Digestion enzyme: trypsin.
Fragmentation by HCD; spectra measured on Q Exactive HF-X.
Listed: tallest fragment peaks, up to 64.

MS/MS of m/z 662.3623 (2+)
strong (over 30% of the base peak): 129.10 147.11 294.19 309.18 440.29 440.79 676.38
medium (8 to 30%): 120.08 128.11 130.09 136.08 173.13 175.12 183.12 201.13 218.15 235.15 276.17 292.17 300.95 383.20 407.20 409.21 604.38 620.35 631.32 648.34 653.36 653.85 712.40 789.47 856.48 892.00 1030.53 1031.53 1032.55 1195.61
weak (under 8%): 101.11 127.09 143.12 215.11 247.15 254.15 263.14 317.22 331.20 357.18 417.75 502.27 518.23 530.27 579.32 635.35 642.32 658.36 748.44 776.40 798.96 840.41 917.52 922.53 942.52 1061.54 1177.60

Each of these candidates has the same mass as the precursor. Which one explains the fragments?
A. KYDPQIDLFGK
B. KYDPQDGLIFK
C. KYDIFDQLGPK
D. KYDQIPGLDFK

Answer: D

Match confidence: 99%
Ions assigned: y6 (676.38), y1-H2O (129.10), y2 (294.19), y1 (147.11), b5 (648.34), PGLD internal (383.20), Imm-F (120.08), b9 (1030.53), Imm-Y (136.08), y9 (1032.55), y10 (1195.61), a5 (620.35), y1-NH3 (130.09), precursor-H2O^2 (653.36), y7 (789.47), b5-NH3 (631.32), y3 (409.21), b3 (407.20), precursor-NH3^2 (653.85), b2 (292.17), y8 (917.52), b4-NH3 (518.23), PGLDF internal (530.27), y6-H2O (658.36), DQI internal (357.18), y5 (579.32), a1 (101.11), b10 (1177.60)